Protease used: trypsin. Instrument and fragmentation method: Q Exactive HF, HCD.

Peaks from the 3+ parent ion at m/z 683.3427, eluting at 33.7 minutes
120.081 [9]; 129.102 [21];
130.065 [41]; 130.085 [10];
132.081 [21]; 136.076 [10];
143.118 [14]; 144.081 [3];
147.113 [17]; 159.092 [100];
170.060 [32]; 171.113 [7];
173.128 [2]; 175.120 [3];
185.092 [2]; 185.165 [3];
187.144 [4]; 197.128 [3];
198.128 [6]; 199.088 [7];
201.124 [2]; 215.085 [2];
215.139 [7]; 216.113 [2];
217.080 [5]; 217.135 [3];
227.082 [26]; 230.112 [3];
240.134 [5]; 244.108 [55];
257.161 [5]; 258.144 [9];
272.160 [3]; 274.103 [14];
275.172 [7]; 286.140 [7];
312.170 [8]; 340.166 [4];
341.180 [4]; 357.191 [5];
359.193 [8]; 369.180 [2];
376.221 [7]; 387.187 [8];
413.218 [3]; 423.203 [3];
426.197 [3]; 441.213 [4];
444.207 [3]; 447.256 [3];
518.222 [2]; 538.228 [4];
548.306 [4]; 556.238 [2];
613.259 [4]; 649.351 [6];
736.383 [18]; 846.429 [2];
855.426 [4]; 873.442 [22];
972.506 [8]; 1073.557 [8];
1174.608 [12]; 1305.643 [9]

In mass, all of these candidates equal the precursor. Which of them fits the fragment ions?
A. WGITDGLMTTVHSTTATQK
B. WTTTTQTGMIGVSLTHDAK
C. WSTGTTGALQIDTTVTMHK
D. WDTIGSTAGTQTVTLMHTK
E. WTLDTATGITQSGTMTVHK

Which one? A, WGITDGLMTTVHSTTATQK.

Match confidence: near certain, 99%
Peak assignments:
- y1-H2O, 129.102
- y1-NH3, 130.085
- internal-GI-CO, 143.118
- y1, 147.113
- W immonium, 159.092
- internal-GI, 171.113
- internal-TV-CO, 173.128
- internal-IT-CO, 187.144
- internal-IT-H2O, 197.128
- internal-TV, 201.124
- internal-IT, 215.139
- a2, 216.113
- internal-TD, 217.080
- internal-TQ, 230.112
- b2, 244.108
- y2-H2O, 257.161
- y2-NH3, 258.144
- internal-GIT, 272.160
- internal-TDG, 274.103
- y2, 275.172
- internal-DGL, 286.140
- b3, 357.191
- y3-NH3, 359.193
- y3, 376.221
- internal-GITD, 387.187
- y4, 447.256
- y5, 548.306
- y6, 649.351
- y7, 736.383
- y8-H2O, 855.426
- y8, 873.442
- y9, 972.506
- y10, 1073.557
- y11, 1174.608
- y12, 1305.643